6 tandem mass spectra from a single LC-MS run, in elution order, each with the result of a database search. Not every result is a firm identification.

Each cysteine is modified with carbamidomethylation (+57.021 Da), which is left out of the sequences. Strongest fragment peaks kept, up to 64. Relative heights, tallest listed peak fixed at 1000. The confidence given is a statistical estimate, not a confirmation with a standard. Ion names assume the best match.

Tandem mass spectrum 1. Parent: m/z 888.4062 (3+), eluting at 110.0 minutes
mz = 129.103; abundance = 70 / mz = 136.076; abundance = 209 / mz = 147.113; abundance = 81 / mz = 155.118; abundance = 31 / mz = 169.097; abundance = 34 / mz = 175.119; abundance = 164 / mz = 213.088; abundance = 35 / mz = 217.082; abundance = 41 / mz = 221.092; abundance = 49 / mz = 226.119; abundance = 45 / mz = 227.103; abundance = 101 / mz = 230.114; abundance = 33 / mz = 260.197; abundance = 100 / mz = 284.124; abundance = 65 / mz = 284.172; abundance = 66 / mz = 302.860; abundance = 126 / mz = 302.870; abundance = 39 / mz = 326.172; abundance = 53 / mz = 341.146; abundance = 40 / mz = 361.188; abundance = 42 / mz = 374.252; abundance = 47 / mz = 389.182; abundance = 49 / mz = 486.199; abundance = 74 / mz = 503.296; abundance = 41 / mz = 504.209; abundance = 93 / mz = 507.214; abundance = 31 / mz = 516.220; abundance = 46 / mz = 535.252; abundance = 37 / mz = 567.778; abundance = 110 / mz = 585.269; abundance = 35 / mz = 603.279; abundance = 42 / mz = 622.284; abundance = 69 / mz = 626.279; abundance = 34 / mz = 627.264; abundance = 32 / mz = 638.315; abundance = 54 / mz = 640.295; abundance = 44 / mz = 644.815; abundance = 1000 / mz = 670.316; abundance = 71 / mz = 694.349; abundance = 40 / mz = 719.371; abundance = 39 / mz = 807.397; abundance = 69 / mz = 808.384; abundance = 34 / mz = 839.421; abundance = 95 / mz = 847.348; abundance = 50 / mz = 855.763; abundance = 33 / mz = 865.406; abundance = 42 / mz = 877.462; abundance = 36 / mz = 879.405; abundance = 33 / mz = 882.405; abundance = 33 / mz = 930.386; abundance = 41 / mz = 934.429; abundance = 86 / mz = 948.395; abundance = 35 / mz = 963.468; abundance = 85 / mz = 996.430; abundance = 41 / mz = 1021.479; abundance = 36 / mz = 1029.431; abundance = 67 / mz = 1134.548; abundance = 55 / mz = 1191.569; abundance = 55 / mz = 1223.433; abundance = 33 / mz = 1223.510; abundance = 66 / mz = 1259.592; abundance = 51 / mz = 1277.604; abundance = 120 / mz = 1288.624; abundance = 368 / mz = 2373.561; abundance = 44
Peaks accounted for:
- 129.103: y1-H2O+
- 147.113: y1+
- 169.097: internal PA
- 213.088: internal PD
- 226.119: internal PAG
- 227.103: internal PE
- 260.197: y2+
- 326.172: internal LPD
- 567.778: y11++
- 640.295: b7-H3PO4+
- 644.815: y13++
- 694.349: y14++
- 807.397: y16++
- 808.384: b9-H3PO4+
- 865.406: b10-H3PO4+
- 877.462: y9+
- 882.405: prec-H2O+++
- 963.468: y20++
- 1134.548: y11+
- 1191.569: y12+
- 1277.604: b14-H3PO4+
- 1288.624: y13+
Suggested sequence: SLPDSAS(+79.97)PAGSPEVPGPCSSSAGLDLK - 0.50 / S(+79.97)LPDSASPAGSPEVPGPCSSSAGLDLK - 0.25 / SLPDS(+79.97)ASPAGSPEVPGPCSSSAGLDLK - 0.15
The doubt is over which residue is modified.

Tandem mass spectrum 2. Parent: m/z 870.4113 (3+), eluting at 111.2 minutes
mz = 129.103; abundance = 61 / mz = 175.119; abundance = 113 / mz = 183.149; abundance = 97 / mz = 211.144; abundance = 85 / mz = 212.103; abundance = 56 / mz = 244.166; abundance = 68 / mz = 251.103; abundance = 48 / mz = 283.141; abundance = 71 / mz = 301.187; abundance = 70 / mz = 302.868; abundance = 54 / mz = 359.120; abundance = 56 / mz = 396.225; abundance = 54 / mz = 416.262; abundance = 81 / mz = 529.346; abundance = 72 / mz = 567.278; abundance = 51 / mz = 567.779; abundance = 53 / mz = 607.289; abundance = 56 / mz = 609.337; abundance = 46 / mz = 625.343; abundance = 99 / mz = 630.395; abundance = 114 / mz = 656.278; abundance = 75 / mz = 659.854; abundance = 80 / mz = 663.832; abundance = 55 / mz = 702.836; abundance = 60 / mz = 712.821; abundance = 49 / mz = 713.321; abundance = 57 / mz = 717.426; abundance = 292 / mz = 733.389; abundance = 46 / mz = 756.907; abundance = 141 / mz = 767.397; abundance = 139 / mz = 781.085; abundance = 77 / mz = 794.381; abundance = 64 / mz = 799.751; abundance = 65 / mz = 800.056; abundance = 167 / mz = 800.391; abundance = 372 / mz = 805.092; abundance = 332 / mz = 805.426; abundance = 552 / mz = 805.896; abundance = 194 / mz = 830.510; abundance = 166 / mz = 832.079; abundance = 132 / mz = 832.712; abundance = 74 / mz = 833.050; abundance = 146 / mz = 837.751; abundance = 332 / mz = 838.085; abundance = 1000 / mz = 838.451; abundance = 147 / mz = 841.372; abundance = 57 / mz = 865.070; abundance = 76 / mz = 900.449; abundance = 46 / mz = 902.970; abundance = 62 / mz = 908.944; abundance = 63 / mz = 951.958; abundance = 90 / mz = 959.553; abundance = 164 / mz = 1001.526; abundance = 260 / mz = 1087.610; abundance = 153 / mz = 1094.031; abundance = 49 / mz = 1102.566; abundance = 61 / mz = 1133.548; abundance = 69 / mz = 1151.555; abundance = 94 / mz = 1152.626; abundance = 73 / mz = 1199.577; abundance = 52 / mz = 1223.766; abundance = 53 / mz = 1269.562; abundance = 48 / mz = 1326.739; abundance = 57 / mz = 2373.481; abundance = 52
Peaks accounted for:
- 175.119: y1+
- 183.149: a2+
- 211.144: b2+
- 283.141: internal PNA
- 396.225: b4+
- 416.262: y3+
- 529.346: y4+
- 609.337: b6+
- 630.395: y5+
- 656.278: b13-H3PO4++
- 712.821: b14-H3PO4++
- 713.321: b14-H3PO4++ isotope
- 717.426: y6+
- 830.510: y7+
- 832.712: y22+++
- 833.050: y22+++ isotope
- 837.751: prec-H3PO4+++
- 841.372: b16-H3PO4++
- 951.958: y17-H3PO4++
- 959.553: y8+
- 1087.610: y9+
- 1094.031: y20-H3PO4++
- 1199.577: y22-H3PO4++
- 1326.739: y12-H3PO4+
Suggested sequence: IPNANVSGS(+79.97)HQGS(+79.97)IQELSTIQIR - 0.45 / IPNANVS(+79.97)GSHQGS(+79.97)IQELSTIQIR - 0.45 / IPNANVS(+79.97)GS(+79.97)HQGSIQELSTIQIR - 0.05
The doubt is over which residue is modified.

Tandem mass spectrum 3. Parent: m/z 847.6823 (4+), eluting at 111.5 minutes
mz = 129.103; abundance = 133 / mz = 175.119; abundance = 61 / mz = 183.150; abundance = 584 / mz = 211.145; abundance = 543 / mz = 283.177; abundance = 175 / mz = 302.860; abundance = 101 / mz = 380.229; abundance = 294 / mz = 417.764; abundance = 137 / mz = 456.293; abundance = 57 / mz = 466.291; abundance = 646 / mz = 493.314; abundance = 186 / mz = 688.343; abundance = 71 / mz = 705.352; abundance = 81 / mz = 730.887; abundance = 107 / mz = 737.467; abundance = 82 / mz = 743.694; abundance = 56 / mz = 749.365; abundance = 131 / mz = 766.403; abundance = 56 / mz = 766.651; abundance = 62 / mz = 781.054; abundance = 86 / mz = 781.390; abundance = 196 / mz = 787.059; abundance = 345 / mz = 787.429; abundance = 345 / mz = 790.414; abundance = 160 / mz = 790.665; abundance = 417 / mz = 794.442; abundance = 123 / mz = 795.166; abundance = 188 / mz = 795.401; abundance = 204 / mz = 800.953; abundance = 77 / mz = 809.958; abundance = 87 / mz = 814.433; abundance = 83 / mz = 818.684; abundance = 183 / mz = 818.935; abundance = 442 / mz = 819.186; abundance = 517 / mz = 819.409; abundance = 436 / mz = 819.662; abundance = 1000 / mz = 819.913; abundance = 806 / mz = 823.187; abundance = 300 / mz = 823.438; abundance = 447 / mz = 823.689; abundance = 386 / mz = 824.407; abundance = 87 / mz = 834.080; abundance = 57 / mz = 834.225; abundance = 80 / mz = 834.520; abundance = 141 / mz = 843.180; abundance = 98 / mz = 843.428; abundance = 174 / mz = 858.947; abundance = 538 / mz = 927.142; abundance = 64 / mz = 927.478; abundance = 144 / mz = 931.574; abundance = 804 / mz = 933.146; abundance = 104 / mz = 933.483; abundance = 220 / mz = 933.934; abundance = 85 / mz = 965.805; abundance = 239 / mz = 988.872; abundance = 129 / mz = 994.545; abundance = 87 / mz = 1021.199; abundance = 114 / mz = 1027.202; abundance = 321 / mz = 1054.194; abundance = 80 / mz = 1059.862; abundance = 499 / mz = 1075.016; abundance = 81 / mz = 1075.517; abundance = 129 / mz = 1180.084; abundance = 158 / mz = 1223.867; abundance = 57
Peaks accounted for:
- 175.119: y1+
- 183.150: a2+
- 211.145: b2+
- 283.177: internal PGK
- 380.229: internal PPGK
- 417.764: y8++
- 456.293: y4+
- 466.291: y9++
- 493.314: b5+
- 705.352: y13++
- 737.467: y7+
- 787.429: b16-H3PO4++
- 809.958: y16-H3PO4++
- 819.409: y31++++
- 819.662: y31++++ isotope
- 819.913: y31++++ 2nd isotope
- 823.187: prec-H3PO4++++
- 823.438: prec-H3PO4++++ isotope
- 823.689: prec-H3PO4++++ 2nd isotope
- 834.520: y8+
- 843.180: prec-H2O++++
- 843.428: prec-NH3++++
- 858.947: y16++
- 931.574: y9+
- 933.934: y17-NH3++
- 965.805: y27+++
- 1059.862: y30+++
- 1180.084: b23-H3PO4++
Suggested sequence: LPPGKPGVGDVSRPFS(+79.97)PPIHSSS(+79.97)PPPIAPLAR - 0.35 / LPPGKPGVGDVSRPFS(+79.97)PPIHS(+79.97)SSPPPIAPLAR - 0.30 / LPPGKPGVGDVS(+79.97)RPFSPPIHSSS(+79.97)PPPIAPLAR - 0.05 / LPPGKPGVGDVS(+79.97)RPFSPPIHS(+79.97)SSPPPIAPLAR - 0.05
The doubt is over which residue is modified.

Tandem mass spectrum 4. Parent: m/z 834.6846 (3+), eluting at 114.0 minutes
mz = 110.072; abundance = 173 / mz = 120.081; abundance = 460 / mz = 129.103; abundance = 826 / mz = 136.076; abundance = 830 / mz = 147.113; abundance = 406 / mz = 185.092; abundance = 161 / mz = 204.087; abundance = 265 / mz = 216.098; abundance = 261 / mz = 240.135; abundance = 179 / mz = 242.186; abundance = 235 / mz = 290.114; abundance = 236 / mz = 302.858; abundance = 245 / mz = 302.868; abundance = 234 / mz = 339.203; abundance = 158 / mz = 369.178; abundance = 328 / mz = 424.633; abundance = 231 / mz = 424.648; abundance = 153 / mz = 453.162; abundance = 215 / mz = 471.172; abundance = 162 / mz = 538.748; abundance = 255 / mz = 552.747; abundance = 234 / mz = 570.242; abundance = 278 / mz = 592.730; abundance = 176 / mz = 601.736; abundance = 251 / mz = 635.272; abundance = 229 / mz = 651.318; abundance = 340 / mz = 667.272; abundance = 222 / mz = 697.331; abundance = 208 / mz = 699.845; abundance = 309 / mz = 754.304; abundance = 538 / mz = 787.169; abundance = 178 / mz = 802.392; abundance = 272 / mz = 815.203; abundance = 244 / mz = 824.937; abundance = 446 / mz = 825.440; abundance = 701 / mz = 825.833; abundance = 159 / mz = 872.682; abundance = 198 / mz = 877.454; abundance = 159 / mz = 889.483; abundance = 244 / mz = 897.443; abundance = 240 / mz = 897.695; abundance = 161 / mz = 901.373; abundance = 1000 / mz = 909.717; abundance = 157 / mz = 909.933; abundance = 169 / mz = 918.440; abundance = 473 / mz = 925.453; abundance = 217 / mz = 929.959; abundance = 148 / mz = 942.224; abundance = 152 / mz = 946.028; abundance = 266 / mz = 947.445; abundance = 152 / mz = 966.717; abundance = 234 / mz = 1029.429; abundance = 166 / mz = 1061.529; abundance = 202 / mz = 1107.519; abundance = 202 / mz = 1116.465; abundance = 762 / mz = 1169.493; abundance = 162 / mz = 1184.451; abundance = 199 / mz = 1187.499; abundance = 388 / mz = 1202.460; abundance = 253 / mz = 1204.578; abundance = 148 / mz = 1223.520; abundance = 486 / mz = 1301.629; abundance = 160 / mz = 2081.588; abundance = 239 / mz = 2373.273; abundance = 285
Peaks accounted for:
- 120.081: immonium F
- 129.103: y1-H2O+
- 147.113: y1+
- 242.186: b2+
- 552.747: b10-H3PO4++
- 592.730: b10-H2O++
- 601.736: b10++
- 667.272: y6+
- 754.304: y7+
- 901.373: y8+
- 1029.429: y9+
- 1116.465: y10+
- 1169.493: y11-H2O+
- 1184.451: b10-H2O+
- 1187.499: y11+
- 1202.460: b10+
Suggested sequence: IKS(+79.97)GEEDFESLASQFSDCSSAK - 0.90

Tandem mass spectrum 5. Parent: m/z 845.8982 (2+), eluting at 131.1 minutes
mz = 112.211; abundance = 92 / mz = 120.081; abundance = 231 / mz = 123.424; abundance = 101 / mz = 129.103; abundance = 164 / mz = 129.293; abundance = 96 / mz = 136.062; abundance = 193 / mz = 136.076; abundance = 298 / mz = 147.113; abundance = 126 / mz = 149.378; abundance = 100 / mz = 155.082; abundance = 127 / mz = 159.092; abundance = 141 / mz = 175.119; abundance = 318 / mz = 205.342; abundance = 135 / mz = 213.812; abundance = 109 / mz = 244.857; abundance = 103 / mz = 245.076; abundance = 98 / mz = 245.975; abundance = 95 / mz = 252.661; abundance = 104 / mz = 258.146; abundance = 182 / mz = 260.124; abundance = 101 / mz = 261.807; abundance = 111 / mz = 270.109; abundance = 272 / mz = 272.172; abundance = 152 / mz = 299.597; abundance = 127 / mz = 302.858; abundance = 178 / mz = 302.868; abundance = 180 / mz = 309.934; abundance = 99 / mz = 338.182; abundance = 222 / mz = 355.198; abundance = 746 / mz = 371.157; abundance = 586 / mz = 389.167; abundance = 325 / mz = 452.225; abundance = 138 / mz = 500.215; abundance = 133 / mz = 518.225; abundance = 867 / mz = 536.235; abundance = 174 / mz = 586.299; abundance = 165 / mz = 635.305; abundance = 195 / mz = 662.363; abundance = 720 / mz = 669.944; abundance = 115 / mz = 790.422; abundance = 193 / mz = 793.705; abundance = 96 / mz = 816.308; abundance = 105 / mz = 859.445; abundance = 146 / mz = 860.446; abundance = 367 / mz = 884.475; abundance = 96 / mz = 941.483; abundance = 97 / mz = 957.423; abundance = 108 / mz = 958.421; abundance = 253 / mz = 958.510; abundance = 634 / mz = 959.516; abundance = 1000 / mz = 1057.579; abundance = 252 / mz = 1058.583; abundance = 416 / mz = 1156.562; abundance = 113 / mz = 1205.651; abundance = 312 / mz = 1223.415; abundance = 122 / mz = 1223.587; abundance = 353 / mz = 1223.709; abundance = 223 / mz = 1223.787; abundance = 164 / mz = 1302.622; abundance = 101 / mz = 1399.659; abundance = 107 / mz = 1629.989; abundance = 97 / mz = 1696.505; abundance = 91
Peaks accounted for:
- 120.081: immonium F
- 136.076: immonium Y
- 175.119: y1+
- 260.124: a3+
- 270.109: b3-H2O+
- 338.182: y2+
- 371.157: b4-H2O+
- 389.167: b4+
- 452.225: y3+
- 518.225: b5-H2O+
- 536.235: b5+
- 635.305: b6+
- 662.363: y5+
- 790.422: y6+
- 859.445: y7-H3PO4+
- 957.423: y7+
- 958.510: y8-H3PO4+
- 1057.579: y9-H3PO4+
- 1302.622: y10+
Suggested sequence: (+42.01)-STGTFVVS(+79.97)QPLNYR - 0.99

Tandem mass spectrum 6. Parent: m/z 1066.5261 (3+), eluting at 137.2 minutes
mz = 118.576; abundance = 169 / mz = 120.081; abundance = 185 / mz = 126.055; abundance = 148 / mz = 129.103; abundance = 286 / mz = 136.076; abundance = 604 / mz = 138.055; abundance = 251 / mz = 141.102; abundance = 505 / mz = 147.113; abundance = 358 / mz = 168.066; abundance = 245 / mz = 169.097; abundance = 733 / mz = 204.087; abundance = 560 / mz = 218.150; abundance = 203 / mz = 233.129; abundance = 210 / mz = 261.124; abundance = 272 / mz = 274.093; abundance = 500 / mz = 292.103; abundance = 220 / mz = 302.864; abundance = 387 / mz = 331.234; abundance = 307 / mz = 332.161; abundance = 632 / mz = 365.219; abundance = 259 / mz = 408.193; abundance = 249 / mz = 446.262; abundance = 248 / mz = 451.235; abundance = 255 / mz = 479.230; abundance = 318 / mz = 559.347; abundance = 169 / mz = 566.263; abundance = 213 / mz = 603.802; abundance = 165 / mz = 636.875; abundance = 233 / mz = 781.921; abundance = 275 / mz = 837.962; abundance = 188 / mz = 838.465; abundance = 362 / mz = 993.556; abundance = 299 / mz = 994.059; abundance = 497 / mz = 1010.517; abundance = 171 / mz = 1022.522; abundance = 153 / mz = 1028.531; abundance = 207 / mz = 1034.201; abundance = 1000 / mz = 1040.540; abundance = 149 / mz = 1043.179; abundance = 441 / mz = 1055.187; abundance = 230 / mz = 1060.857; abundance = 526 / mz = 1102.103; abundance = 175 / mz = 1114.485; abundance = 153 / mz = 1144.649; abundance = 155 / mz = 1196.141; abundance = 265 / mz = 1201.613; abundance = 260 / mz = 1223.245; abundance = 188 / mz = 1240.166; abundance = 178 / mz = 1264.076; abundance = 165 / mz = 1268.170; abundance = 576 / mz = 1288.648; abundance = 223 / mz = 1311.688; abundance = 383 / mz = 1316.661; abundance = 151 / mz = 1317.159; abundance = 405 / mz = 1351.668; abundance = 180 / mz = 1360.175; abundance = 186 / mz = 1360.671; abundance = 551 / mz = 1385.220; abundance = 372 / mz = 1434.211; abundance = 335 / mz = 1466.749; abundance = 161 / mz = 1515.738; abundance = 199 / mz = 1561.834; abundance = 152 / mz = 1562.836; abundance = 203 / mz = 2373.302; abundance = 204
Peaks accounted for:
- 120.081: immonium F
- 129.103: y1-H2O+
- 136.076: immonium Y
- 141.102: a2+
- 147.113: y1+
- 169.097: b2+
- 218.150: y2+
- 331.234: y3+
- 332.161: b3+
- 408.193: internal PYF
- 446.262: y4+
- 451.235: a4+
- 479.230: b4+
- 559.347: y5+
- 566.263: b5+
- 636.875: y11++
- 837.962: y15++
- 838.465: y15++ isotope
- 993.556: y18++
- 994.059: y18++ isotope
- 1060.857: prec-NH3+++
- 1114.485: b11-H3PO4+
- 1144.649: y10+
- 1316.661: y24++
- 1317.159: y24++ isotope
- 1351.668: y25-NH3++
- 1360.175: y25++
- 1360.671: y25++ isotope
- 1561.834: y14+
- 1562.836: y14+ isotope
Suggested sequence: APYFSGSSTFS(+79.97)PTILSSDKETIEIIDLAK - 0.45 / APYFSGSS(+79.97)TFSPTILSSDKETIEIIDLAK - 0.25 / APYFSGS(+79.97)STFSPTILSSDKETIEIIDLAK - 0.15 / APYFSGSST(+79.97)FSPTILSSDKETIEIIDLAK - 0.15
The doubt is over which residue is modified.

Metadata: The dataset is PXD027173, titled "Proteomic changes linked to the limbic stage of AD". Origin (species): Homo sapiens. Sample details: material: brain tissue, entorhinal cortex; clinical group: Alzheimer's disease (Braak stage III-IV); extract: Fe(III)-IMAC phosphopeptide enrichment. The proteins underwent trypsin digestion. How were the spectra acquired? On Q Exactive HF, using HCD.